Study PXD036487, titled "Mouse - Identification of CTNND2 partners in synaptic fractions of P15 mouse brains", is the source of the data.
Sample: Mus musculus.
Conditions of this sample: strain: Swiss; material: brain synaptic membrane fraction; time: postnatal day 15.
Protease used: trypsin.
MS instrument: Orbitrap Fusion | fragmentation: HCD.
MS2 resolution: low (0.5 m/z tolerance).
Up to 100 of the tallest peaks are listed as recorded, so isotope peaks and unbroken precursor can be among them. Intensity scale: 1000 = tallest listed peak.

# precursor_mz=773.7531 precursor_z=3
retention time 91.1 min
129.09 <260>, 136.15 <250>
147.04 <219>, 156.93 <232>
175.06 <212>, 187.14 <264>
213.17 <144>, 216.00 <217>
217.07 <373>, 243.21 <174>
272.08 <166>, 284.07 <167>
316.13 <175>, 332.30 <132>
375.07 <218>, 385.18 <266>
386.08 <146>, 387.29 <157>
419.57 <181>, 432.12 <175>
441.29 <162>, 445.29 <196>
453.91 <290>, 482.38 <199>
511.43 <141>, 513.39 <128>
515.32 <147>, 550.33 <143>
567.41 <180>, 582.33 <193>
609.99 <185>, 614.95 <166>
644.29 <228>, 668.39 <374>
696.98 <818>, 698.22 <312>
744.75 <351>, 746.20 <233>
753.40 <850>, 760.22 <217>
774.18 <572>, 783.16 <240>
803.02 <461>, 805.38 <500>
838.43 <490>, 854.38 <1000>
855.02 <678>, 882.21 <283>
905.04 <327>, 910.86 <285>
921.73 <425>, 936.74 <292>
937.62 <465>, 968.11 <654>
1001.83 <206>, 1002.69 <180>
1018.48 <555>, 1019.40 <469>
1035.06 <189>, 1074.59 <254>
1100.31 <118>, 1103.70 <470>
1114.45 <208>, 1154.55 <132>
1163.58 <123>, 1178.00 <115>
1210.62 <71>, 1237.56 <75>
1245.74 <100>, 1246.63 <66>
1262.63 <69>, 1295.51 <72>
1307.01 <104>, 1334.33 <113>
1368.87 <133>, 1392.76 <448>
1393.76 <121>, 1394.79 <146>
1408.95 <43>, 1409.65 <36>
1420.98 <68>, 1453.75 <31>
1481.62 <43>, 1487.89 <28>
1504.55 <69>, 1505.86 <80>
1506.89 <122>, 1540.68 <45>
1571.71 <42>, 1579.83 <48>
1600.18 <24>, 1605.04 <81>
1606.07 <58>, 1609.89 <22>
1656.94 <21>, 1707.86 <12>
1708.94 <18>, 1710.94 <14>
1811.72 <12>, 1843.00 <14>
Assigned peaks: 147.04 [y1 +K], 805.38 [y7], 453.91 [y8 2+ +T], 1163.58 [y11 +GSL], 582.33 [y11 2+], 668.39 [y13 2+ +GD], 1392.76 [y14 +G], 696.98 [y14 2+], 1505.86 [y15 +I], 753.40 [y15 2+], 1605.04 [y16 +V], 803.02 [y16 2+], 1707.86 [y17 +C], 854.38 [y17 2+], 910.86 [y18 2+ +L], 968.11 [y19 2+ +N], 1018.48 [y20 2+ +T], 1103.70 [y22 2+ +GI], 284.07 [b3 +LGI], 385.18 [b4 +T], 1571.71 [b17], 129.09 [y1-H2O], 432.12 [y3-H2O], 1393.76 [y14 M+1], 1606.07 [y16 M+1]
Peptide call: LGITNLCVIGGDGSLTGANLFRK
Conf.: 99%
Mods: none; Chemical formula: C101H171N29O31S; Theoretical neutral mass: 2318.2417 Da; Mass error: -1.8 ppm; Cleavages seen: 14 of 22; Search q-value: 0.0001; Order not fixed by the main ion series: G2-I3, G11-D12, G13-L15, A18-R22